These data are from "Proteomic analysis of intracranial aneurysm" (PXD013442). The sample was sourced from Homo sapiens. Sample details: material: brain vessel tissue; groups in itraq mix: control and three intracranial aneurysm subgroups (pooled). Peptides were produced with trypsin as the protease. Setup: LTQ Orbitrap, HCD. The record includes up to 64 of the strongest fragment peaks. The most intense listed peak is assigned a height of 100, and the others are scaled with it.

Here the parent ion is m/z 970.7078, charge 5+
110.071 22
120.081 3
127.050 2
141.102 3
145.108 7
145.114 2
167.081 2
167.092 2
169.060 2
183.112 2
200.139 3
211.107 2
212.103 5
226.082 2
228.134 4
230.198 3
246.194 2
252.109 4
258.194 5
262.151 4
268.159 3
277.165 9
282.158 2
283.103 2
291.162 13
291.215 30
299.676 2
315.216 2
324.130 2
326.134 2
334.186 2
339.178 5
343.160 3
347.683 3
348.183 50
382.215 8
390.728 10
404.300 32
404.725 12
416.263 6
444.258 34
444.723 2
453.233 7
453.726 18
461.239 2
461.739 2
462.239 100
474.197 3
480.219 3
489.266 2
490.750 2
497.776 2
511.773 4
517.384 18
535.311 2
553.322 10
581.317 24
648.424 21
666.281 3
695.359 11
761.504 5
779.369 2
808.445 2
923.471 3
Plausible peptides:
1. [iTRAQ4plex]-LGEDNINVVEGNEQFISASK[iTRAQ4plex]SIVHPSYNSNTLNNDIMLIK[iTRAQ4plex] (60%)
Observed mass: 4848.503 Da
Peak identities:
110.071 → immonium H
120.081 → immonium F
145.108 → tag ion
230.198 → a1
258.194 → b1
291.215 → y1
315.216 → b2
334.186 → internal VHP
343.160 → internal DNI
404.300 → y2
416.263 → a3
444.258 → b3
517.384 → y3
648.424 → y4
761.504 → y5